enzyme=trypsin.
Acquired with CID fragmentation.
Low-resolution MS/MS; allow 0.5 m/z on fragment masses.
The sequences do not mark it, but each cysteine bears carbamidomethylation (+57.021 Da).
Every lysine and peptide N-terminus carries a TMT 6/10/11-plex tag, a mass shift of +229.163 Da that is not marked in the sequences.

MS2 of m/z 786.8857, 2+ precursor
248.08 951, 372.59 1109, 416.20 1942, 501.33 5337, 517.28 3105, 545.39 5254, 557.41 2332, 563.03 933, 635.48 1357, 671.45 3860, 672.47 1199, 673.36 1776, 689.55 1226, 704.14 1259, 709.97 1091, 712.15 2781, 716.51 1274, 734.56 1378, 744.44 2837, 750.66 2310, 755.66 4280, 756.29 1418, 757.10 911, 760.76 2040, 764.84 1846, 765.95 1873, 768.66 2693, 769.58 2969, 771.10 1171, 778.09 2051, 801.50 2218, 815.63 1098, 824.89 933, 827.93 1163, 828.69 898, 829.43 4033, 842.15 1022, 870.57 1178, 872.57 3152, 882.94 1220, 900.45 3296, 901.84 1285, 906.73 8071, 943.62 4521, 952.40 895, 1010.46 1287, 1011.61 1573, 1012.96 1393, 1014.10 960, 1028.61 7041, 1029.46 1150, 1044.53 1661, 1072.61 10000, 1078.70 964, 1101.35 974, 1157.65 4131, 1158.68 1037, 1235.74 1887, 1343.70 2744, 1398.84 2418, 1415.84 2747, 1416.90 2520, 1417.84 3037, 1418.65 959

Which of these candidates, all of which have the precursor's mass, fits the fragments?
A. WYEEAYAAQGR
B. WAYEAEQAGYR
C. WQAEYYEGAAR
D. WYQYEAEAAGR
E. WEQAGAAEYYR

(E)
Matched b and y ion counts: 3 for A, 4 for B, 6 for C, 4 for D and 15 for E.

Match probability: 99%
Ion assignments: b8 1072.61, y9 1028.61, y3 501.33, b2 545.39, b7 943.62, y10 1157.65, y7 829.43, y8 900.45, b6 872.57, a2 517.28, b4 744.44, b10 1398.84, b5 801.50, precursor-18^2 778.09, b1 416.20, b9 1235.74, b3 673.36, a4 716.51, y9 13C 1029.46, y10 13C 1158.68